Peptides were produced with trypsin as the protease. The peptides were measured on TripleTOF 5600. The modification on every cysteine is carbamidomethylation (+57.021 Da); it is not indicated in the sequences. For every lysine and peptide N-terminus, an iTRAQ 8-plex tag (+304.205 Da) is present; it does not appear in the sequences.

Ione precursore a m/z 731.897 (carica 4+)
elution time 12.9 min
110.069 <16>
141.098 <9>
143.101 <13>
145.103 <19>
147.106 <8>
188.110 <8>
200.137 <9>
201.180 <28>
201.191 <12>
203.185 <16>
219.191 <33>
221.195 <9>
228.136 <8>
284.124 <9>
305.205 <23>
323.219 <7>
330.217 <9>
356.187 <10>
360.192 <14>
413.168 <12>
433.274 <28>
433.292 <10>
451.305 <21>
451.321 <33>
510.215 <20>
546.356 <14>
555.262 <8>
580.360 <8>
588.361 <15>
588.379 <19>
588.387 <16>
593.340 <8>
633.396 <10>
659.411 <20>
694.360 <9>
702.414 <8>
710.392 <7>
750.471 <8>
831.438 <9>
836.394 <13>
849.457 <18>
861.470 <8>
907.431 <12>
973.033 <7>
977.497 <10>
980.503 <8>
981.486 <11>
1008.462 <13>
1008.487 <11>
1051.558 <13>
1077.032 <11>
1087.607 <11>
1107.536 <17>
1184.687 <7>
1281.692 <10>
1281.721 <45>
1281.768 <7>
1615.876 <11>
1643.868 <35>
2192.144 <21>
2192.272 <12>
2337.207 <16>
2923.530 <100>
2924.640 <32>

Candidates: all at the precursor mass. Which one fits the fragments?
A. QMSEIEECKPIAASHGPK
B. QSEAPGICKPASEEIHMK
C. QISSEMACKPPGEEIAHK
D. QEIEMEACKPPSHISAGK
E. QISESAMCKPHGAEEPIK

The answer is C. b and y ions with a match: 4 for A, 4 for B, 17 for C, 3 for D and 9 for E.

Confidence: almost certain, 99%
Interpreted peaks: {"immonium H": 110.069, "PGE internal": 284.124, "y3(2+)": 330.217, "PGEE internal": 413.168, "b1": 433.274, "y1": 451.321, "b2": 546.356, "y2": 588.379, "b3": 633.396, "y3": 659.411, "b4-H2O": 702.414, "y17(3+)": 831.438, "b5": 849.457, "y12(2+)": 973.033, "b6": 980.503, "b7": 1051.558, "b14(2+)": 1077.032, "y7": 1087.607, "y9": 1281.721, "a9": 1615.876, "b9": 1643.868, "b16": 2337.207}